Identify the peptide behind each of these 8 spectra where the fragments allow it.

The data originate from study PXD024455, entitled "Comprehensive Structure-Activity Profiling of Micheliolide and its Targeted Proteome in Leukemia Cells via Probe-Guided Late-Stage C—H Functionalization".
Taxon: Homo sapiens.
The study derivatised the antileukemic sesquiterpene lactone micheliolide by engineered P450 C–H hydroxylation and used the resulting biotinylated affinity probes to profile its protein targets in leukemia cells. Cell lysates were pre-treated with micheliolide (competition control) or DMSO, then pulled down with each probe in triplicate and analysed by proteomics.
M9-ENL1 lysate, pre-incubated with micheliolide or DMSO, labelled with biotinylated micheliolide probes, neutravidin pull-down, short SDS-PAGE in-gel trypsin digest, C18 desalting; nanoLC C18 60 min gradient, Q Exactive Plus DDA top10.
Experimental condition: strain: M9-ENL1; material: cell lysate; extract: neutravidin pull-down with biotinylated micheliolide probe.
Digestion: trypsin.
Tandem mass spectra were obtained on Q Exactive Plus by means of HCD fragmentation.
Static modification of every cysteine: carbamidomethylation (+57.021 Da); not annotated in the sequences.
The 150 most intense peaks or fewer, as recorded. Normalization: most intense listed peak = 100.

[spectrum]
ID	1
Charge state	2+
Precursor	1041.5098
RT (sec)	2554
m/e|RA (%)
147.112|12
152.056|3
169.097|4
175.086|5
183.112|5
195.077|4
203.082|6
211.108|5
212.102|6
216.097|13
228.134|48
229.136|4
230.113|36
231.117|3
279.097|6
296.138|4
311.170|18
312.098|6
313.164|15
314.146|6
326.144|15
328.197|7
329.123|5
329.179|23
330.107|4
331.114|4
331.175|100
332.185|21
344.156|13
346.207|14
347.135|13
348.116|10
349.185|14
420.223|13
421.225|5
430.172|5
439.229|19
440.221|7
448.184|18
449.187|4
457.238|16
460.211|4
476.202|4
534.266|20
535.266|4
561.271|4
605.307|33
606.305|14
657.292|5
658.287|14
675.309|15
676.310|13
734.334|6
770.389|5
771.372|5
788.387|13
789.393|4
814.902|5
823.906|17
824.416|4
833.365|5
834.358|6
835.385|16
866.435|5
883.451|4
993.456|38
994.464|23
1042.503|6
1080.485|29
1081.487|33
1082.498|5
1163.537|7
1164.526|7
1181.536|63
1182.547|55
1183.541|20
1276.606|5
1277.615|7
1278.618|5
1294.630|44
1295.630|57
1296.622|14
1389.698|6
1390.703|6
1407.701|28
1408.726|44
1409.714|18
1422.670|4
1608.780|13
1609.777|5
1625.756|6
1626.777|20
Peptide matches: unidentified

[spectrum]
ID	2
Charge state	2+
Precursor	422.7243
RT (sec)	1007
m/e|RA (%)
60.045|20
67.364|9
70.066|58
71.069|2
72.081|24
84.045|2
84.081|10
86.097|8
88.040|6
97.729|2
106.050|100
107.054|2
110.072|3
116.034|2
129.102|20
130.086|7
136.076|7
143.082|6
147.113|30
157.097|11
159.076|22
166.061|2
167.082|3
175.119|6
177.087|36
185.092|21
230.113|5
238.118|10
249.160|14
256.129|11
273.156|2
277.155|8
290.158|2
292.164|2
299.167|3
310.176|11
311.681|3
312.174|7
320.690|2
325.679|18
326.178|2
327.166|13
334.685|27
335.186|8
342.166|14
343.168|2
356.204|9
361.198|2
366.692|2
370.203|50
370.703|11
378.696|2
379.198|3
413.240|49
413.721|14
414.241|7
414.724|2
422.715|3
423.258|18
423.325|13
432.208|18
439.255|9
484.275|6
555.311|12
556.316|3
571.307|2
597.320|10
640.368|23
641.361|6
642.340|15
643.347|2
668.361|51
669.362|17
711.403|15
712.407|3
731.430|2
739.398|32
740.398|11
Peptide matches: unidentified

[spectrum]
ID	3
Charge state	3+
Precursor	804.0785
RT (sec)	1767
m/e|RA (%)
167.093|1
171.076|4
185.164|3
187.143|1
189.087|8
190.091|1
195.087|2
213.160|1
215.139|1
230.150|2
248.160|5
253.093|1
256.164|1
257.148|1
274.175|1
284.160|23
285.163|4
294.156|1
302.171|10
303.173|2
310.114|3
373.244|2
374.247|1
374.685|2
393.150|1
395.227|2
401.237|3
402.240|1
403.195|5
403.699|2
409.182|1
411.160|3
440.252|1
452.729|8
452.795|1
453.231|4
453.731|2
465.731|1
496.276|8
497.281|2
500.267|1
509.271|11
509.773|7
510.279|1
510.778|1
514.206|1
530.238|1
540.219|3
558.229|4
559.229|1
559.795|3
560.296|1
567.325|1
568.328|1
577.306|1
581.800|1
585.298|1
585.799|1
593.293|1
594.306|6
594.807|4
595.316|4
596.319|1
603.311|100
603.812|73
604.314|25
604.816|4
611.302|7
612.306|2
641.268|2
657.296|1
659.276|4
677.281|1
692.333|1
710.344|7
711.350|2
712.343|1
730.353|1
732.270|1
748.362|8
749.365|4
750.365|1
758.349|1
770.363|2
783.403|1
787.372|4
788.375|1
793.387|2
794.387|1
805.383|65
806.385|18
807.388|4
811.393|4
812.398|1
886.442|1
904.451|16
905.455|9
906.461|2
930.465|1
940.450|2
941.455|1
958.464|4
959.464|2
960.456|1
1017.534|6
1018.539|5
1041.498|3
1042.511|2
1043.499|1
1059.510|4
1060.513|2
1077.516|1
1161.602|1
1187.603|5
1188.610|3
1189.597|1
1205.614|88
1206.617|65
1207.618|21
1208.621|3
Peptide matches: no confident match

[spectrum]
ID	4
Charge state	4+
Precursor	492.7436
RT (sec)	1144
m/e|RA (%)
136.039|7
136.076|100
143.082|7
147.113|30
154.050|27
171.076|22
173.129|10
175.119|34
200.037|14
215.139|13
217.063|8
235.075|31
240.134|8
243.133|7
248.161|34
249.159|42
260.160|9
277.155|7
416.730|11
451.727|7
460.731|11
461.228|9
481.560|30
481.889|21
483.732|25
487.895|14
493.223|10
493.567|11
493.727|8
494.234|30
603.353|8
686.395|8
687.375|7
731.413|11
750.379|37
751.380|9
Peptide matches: unknown

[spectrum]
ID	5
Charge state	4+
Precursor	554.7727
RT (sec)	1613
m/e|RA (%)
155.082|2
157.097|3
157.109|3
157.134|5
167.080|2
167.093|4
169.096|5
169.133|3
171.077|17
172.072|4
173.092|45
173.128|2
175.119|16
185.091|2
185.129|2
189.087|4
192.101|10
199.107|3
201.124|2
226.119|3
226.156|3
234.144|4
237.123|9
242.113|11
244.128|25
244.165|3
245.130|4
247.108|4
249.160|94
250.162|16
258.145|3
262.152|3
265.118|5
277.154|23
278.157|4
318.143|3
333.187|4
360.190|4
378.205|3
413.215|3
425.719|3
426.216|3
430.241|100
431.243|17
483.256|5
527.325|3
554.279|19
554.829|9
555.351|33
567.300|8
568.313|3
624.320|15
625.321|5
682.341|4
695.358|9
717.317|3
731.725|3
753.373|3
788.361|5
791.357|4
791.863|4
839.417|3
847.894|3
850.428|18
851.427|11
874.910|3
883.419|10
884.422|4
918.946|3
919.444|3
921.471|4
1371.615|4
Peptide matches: unidentified

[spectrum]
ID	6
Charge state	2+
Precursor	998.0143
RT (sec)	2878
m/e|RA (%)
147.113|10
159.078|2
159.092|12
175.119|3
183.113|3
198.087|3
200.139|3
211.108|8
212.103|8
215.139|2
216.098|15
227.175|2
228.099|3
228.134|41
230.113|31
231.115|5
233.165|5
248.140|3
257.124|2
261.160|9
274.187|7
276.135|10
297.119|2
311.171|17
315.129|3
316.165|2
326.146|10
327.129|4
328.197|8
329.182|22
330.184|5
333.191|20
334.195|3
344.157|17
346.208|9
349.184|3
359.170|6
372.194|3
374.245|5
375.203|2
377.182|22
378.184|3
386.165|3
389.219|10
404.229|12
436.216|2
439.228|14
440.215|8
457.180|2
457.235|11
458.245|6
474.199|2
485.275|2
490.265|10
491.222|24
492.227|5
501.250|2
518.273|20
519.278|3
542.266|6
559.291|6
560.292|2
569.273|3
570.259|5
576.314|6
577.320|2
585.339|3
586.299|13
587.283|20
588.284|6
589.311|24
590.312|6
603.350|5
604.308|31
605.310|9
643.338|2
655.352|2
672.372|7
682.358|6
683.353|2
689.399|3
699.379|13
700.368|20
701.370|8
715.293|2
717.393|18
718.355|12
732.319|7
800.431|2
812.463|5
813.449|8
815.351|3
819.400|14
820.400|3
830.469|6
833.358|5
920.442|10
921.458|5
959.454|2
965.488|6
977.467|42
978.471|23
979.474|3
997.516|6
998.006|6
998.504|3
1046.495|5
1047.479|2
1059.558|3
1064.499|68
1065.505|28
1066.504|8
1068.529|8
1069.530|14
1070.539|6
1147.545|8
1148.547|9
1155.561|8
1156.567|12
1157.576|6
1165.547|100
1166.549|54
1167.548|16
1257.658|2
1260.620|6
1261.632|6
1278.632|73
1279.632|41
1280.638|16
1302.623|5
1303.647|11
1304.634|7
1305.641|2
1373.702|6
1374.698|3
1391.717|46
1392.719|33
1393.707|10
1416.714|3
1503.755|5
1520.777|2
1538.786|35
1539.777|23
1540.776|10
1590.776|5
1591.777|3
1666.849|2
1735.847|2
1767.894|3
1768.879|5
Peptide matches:
1. QVFSNTKDSKQEITQNK (toss-up, 40%)
Interpreted peaks: 147.113 (y1), 200.139 (a2), 211.108 (b2-NH3), 228.134 (b2), 261.160 (y2), 372.194 (y3-NH3), 375.203 (b3), 389.219 (y3), 490.265 (y4), 559.291 (b10-H2O++), 585.339 (y5-H2O), 587.283 (y10-NH3++), 603.350 (y5), 920.442 (b8), 1767.894 (y15)

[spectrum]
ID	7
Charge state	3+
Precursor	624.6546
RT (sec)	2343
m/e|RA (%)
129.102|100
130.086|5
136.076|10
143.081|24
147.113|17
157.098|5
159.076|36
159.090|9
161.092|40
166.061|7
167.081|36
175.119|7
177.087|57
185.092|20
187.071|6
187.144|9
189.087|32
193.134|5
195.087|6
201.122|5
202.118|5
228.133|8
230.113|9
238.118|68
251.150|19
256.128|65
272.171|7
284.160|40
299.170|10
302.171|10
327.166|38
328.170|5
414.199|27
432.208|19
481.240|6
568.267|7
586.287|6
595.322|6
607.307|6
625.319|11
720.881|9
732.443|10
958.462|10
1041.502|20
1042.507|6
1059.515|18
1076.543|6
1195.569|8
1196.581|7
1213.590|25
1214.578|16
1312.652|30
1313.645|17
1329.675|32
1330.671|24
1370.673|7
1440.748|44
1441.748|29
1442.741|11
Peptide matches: no peptide assigned

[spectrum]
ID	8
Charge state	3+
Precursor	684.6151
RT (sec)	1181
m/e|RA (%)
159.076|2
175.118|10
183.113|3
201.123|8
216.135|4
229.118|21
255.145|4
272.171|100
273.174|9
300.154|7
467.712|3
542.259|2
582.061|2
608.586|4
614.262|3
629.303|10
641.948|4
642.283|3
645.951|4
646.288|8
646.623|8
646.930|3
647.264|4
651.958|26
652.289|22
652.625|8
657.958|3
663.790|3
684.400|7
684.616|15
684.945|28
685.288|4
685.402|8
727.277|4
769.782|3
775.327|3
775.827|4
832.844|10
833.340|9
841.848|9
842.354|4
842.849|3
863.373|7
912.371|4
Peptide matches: unknown